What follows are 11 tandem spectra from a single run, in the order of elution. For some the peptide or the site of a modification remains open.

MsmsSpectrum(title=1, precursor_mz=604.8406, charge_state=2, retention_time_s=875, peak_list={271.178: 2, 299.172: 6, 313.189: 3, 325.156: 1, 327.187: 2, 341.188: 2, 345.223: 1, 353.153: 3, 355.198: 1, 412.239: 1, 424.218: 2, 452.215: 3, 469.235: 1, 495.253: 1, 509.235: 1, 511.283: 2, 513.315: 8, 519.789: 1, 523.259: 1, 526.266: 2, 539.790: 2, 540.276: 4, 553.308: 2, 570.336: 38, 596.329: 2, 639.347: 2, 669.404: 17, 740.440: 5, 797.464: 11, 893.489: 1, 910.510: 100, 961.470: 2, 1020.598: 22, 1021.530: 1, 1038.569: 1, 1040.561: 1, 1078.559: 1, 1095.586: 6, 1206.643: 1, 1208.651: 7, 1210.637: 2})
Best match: GPTVGGGLPGIGVQ 0.80
Fragment assignments: b4 355.198 | b6 469.235 | b7 526.266 | y6-NH3 553.308 | p-NH3++ 596.329 | b8 639.347 | y8 740.440 | y9 797.464

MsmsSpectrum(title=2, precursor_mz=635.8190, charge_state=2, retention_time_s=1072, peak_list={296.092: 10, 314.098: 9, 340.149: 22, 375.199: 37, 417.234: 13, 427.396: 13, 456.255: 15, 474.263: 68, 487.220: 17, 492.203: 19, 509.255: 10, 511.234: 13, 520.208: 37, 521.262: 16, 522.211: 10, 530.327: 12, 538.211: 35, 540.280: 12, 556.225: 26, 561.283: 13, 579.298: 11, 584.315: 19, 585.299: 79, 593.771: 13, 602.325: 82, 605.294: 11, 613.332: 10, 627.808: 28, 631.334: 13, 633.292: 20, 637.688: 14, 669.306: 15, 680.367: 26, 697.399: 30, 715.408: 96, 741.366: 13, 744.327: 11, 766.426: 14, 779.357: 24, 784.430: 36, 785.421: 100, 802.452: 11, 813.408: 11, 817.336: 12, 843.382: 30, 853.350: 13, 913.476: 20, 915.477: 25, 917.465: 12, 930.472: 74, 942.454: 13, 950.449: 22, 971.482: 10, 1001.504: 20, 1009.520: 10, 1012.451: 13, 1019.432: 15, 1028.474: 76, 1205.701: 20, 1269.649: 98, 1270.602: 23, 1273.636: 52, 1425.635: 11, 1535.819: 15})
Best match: ELDES[Dehydrated]LQVAER 0.85
Residues whose order the peaks leave open: E1-D3, A9-R11
Fragment assignments: internal-DES[Dehydrated] 314.098 | b3-H2O 340.149 | y3 375.199 | y4-H2O 456.255 | y4 474.263 | b5-H2O 538.211 | b5 556.225 | y5-H2O 584.315 | y5-NH3 585.299 | y5 602.325 | b6 669.306 | y6-H2O 697.399 | y6 715.408 | y7-H2O 766.426 | b7-H2O 779.357 | y7 784.430 | y8 913.476 | b9-NH3 950.449

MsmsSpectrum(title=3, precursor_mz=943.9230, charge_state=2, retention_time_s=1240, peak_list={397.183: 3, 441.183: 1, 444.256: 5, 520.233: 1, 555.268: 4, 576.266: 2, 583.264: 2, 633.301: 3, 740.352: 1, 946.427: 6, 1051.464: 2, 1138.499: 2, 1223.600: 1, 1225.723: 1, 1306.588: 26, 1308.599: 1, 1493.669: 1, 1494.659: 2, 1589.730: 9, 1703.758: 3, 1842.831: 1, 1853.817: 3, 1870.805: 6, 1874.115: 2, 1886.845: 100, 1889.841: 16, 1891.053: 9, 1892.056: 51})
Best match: TTC[Carbamidomethyl]WDGKLEYPTC[Carbamidomethyl]AK[Carbamidomethyl] 0.15; alternatively TTC[Carbamidomethyl]WDGK[Carbamidomethyl]LEYPTC[Carbamidomethyl]AK 0.10
The doubt is over which residue is modified.
Fragment assignments (top candidate): y5 633.301 | y10 1223.600 | p 1886.845

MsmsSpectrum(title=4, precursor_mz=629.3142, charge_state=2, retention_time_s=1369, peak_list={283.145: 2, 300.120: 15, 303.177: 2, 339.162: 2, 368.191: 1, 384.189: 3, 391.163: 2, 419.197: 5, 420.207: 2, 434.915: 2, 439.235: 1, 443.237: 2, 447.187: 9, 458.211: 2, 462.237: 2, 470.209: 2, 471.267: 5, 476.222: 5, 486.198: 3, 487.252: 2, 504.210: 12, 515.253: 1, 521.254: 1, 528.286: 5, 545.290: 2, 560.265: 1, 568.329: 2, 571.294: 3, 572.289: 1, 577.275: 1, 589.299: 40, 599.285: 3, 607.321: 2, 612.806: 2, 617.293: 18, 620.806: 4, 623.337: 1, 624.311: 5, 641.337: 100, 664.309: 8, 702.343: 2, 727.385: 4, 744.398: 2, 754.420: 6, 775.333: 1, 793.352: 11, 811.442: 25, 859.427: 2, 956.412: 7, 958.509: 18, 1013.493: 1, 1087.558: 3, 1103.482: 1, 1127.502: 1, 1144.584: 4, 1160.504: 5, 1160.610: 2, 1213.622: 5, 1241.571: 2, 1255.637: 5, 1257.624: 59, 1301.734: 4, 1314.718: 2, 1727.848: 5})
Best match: no peptide assigned

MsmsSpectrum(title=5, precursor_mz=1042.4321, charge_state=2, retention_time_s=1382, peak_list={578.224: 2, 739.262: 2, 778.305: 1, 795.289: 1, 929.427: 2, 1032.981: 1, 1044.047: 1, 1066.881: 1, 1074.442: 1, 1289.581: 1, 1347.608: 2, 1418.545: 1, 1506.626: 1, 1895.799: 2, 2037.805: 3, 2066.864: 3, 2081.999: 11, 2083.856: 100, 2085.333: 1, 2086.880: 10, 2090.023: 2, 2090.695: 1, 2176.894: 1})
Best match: [Carbamidomethyl]-MPYEC[Carbamidomethyl]GPSLDVC[Carbamidomethyl]AQDER 0.30; alternatively M[Carbamidomethyl]PYEC[Carbamidomethyl]GPSLDVC[Carbamidomethyl]AQDER 0.10
The doubt is over which residue is modified.
Fragment assignments (top candidate): b4 578.224 | y6 778.305 | b6 795.289 | b9-H2O 1074.442 | y11 1289.581 | y13 1506.626 | y16 1895.799 | p 2083.856

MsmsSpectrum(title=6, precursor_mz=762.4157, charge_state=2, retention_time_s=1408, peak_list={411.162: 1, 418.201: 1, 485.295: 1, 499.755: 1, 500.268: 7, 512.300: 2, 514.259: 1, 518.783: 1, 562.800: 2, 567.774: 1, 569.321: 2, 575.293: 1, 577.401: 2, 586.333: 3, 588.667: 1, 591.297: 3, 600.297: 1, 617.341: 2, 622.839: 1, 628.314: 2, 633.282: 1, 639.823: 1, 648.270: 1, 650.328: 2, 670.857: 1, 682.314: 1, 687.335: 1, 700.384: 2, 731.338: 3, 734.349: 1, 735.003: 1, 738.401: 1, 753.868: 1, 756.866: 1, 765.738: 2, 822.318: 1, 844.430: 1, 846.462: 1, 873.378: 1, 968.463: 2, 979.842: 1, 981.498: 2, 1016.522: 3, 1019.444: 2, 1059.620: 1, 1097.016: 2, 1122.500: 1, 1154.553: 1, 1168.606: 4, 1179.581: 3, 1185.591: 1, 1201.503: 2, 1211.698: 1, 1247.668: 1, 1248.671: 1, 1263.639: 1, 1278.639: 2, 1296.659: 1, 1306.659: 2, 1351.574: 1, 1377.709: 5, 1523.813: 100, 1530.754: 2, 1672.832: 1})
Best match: RAPSTW[Dioxidation]LTAYVVK 0.35
Fragment assignments: b9-H2O++ 499.755 | b11++ 639.823 | b6 731.338 | b7 844.430 | b9 1016.522 | b10 1179.581 | b11 1278.639 | y11 1296.659 | b12 1377.709 | p 1523.813

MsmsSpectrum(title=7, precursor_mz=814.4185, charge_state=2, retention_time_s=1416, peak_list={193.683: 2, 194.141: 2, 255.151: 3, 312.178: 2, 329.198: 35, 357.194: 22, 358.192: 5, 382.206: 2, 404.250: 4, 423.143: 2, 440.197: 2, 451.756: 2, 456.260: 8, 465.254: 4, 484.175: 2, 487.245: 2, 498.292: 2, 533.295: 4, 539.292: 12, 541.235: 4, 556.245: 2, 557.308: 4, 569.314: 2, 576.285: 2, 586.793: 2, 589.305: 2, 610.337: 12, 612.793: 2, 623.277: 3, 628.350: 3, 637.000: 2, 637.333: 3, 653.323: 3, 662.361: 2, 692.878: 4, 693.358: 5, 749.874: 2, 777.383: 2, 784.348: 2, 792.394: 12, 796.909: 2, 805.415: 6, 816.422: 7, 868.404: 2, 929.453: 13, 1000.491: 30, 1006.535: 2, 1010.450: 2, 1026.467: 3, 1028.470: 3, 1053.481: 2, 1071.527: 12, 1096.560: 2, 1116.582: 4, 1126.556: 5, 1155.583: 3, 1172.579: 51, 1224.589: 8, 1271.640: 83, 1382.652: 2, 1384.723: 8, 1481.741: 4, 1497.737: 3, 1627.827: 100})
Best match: [Carbamidomethyl]-WIVTAAHC[Carbamidomethyl]VETGVK 0.85
Residues whose order the peaks leave open: C8-V9, T11-G12
Fragment assignments: a2 329.198 | b2 357.194 | y4 404.250 | b3 456.260 | y5 533.295 | b4-H2O 539.292 | b4 557.308 | y11++ 586.793 | b5-H2O 610.337 | b10++ 612.793 | b5 628.350 | y13++ 692.878 | y7 792.394 | p-H2O++ 805.415 | y8 929.453 | y9 1000.491 | y10 1071.527 | y11 1172.579 | b10 1224.589 | y12 1271.640 | b12 1382.652 | y13 1384.723 | b13 1481.741 | p 1627.827

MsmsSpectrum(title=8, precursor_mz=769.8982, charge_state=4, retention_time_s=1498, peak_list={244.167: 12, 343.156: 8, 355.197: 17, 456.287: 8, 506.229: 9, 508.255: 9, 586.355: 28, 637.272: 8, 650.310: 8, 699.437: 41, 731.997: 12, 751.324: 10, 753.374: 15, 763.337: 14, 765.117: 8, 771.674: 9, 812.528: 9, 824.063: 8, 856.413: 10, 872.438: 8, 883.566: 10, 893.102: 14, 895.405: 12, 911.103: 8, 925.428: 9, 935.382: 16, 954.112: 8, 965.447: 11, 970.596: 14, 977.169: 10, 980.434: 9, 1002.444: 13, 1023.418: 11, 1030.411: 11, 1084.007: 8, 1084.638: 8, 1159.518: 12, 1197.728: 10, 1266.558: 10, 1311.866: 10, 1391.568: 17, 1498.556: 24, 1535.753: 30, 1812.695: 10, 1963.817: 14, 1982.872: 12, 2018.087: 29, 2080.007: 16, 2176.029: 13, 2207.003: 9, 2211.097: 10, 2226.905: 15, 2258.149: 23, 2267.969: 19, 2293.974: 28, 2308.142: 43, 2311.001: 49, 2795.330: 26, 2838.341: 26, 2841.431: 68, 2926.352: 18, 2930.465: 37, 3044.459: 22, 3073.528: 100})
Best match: FSYSSGHVHLSSENK[Carbamidomethyl]FQNSAILTIQPK 0.20; alternatively FSYSSGHVHLSSE[Carbamidomethyl]NKFQNSAILTIQPK 0.10
The doubt is over which residue is modified.
Fragment assignments (top candidate): y2 244.167 | y3-NH3 355.197 | y5 586.355 | y6 699.437 | b19+++ 731.997 | y7 812.528 | y8 883.566 | y9 970.596 | y26+++ 977.169 | b9 1002.444 | y10 1084.638 | b26 2930.465

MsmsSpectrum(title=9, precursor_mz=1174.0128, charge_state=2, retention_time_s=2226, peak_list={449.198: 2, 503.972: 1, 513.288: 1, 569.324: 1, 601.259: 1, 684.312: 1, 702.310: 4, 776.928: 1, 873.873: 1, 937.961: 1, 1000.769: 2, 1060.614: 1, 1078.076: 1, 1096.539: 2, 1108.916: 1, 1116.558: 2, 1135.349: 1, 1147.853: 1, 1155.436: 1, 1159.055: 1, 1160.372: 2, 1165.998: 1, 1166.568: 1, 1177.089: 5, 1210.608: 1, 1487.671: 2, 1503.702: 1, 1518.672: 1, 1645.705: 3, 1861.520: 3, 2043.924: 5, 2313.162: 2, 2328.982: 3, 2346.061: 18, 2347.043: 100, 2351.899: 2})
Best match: GMDPLSTPFDNEFYNGLC[Carbamidomethyl]NR 0.60
Fragment assignments: y3 449.198 | b6 601.259 | b7-H2O 684.312 | b7 702.310 | y14++ 873.873 | y13 1645.705 | y17 2043.924

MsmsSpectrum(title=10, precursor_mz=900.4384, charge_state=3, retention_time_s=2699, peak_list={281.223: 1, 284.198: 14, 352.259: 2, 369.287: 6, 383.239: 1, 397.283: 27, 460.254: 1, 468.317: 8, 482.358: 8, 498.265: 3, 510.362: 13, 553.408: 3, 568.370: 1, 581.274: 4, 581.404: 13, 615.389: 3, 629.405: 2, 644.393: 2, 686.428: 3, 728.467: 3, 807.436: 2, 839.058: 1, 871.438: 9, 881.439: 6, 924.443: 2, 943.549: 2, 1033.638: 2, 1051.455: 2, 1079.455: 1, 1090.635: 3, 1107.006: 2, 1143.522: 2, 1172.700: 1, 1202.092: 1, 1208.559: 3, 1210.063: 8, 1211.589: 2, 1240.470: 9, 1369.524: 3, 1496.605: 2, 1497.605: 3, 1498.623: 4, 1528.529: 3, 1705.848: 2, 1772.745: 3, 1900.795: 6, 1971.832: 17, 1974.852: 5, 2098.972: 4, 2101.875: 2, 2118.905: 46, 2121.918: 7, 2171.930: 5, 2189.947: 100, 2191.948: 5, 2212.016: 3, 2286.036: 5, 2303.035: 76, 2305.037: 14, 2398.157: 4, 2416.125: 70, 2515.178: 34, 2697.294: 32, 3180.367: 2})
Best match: none found

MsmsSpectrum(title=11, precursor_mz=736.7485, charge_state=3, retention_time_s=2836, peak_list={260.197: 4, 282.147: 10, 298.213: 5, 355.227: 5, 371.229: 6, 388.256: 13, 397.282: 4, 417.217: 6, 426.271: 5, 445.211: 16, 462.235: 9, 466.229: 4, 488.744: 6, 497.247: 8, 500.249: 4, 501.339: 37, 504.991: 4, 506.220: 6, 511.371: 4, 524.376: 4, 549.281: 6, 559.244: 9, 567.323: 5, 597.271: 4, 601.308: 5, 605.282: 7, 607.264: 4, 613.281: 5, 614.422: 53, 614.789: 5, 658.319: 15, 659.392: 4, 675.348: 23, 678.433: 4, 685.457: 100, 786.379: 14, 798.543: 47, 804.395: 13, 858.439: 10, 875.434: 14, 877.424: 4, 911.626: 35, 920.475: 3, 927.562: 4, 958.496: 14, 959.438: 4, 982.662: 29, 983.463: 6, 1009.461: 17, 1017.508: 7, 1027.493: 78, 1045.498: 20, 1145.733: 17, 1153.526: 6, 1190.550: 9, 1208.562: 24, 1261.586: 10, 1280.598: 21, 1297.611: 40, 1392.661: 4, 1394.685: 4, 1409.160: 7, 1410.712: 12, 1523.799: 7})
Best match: [Carbamidomethyl]-QLYNVEATSYALLALLQLK 0.50
Fragment assignments: y2 260.197 | b2-NH3 282.147 | internal-ALL 298.213 | y3-NH3 371.229 | y3 388.256 | internal-ALLQ 426.271 | b3-NH3 445.211 | b3 462.235 | y4 501.339 | b4-NH3 559.244 | y5 614.422 | b5-NH3 658.319 | b5 675.348 | y6 685.457 | b6-H2O 786.379 | y7 798.543 | b6 804.395 | b7 875.434 | y8 911.626 | b8-NH3 959.438 | y9 982.662 | b9-H2O 1045.498 | y10 1145.733 | b10-H2O 1208.562 | b11-NH3 1280.598 | b11 1297.611 | b12-H2O 1392.661 | b12 1410.712 | b13 1523.799

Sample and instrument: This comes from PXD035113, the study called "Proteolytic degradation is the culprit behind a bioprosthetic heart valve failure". The sample analysed here came from Homo sapiens. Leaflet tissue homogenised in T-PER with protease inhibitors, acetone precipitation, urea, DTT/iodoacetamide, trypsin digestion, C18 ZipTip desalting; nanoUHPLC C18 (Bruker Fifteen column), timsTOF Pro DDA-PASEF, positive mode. Digested with trypsin.